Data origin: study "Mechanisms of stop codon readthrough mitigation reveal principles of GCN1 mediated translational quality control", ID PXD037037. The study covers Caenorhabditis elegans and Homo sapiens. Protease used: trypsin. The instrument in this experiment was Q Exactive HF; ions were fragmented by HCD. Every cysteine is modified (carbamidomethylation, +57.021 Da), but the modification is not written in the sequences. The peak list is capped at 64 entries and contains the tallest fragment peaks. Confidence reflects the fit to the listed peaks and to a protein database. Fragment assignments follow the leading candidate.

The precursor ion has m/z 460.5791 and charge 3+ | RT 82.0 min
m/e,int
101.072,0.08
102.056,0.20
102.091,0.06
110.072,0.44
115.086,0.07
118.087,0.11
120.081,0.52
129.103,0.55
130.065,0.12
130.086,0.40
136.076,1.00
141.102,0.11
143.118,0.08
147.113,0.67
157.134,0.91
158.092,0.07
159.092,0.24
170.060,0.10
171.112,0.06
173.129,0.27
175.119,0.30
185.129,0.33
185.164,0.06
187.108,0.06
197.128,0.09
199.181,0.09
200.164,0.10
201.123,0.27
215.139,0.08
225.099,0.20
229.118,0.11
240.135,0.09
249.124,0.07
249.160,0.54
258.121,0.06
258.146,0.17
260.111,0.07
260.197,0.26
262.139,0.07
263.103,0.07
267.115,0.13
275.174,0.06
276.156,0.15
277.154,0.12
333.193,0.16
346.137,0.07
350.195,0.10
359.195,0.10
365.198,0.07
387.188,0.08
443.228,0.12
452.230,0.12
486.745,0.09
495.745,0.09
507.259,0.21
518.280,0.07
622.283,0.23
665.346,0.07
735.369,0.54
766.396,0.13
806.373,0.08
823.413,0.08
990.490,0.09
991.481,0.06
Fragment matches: imm(E) (102.056), imm(H) (110.072), imm(F) (120.081), y1-H2O (129.103), y1-NH3 (130.086), imm(Y) (136.076), y1 (147.113), int IS-CO (173.129), int IS (201.123), int SH (225.099), int TF (249.124), a2 (249.160), y2-H2O (258.146), y2 (276.156), b2 (277.154), y3-H2O (387.188), y7-H2O++ (443.228), y7++ (452.230), y8-H2O++ (486.745), y8++ (495.745), y4 (518.280), y5 (665.346), y6 (766.396), y8 (990.490)
What it could be:
#1 IYISHTFIEEK [0.99]
Precursor mass error: +1.6 ppm; Intensity explained: 53%; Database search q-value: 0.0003; Protein match: SWI/SNF chromatin-remodeling accessory subunit 2 (swsn-2.2, O02101); Location: 113-123; Taxon: Caenorhabditis elegans; Observed mass: 1378.715 Da